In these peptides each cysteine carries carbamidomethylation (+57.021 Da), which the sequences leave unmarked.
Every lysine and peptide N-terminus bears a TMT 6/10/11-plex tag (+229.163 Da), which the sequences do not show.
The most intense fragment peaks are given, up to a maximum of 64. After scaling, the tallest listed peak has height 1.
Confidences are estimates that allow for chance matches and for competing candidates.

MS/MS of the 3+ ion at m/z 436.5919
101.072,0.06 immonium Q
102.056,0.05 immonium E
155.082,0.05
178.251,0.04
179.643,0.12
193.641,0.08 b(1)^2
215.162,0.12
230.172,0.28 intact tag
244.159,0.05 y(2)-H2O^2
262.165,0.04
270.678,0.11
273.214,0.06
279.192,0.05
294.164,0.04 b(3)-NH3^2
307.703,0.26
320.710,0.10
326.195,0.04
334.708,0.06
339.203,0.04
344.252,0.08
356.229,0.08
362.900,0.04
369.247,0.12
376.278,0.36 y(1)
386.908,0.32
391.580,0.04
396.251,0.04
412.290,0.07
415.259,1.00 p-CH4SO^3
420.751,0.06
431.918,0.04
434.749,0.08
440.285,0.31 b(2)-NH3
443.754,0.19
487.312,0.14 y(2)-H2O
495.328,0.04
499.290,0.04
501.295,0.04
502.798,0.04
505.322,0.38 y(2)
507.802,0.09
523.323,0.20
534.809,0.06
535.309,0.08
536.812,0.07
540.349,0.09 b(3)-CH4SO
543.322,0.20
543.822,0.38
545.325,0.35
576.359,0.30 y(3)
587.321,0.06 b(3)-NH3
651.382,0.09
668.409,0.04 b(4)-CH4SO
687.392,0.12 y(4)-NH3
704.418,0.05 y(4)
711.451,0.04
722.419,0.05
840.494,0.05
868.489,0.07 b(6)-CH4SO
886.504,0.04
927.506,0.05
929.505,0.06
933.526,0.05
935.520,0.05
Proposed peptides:
1) RAM(ox)QAEK (prob. 0.99)
Chemical formula: C49[13C]8H100N14[15N]2O16S
Monoisotopic mass: 1306.7433 Da
Precursor error: +8.1 ppm
Share of listed intensity explained: 45%
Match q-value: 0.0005
Species: Desulfitobacterium hafniense
Neutral mass: 1306.754 Da

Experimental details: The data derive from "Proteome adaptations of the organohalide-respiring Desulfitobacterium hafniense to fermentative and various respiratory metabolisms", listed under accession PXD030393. The sample under study is from Desulfitobacterium hafniense DCB-2. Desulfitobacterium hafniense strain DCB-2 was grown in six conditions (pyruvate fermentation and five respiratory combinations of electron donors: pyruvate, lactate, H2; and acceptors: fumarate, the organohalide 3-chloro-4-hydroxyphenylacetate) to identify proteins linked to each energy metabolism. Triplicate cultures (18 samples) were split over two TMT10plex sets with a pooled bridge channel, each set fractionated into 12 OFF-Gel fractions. Protein cleavage by trypsin. Run on Orbitrap Fusion Lumos, fragmented with HCD.